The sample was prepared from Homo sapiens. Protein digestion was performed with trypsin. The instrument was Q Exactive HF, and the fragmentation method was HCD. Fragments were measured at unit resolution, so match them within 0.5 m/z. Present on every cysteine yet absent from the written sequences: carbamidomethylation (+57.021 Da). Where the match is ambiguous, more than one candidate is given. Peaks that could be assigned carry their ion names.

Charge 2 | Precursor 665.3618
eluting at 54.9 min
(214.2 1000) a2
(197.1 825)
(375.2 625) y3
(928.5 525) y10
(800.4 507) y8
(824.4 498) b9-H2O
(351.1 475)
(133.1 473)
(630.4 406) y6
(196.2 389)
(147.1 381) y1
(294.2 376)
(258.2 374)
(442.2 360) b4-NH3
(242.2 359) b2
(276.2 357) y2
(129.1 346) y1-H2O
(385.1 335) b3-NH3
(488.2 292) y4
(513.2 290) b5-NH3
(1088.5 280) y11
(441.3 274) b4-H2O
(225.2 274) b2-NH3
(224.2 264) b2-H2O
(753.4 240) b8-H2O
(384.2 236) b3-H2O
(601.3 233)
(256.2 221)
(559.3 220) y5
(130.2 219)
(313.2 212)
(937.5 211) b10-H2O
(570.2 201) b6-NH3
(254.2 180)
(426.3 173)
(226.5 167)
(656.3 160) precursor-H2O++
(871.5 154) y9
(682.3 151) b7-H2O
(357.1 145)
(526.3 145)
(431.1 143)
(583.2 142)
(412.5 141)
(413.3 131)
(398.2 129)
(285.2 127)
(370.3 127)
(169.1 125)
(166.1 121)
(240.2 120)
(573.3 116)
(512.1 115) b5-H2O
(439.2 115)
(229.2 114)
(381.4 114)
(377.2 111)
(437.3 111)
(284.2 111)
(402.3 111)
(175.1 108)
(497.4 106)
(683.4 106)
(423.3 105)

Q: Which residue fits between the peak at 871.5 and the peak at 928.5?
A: Gap: 57.0 | Match: glycine (G) | Residue mass: 57.0

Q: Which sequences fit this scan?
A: QLCGAGLAAIVEK
Estimated probability: 99%
Could also be: none close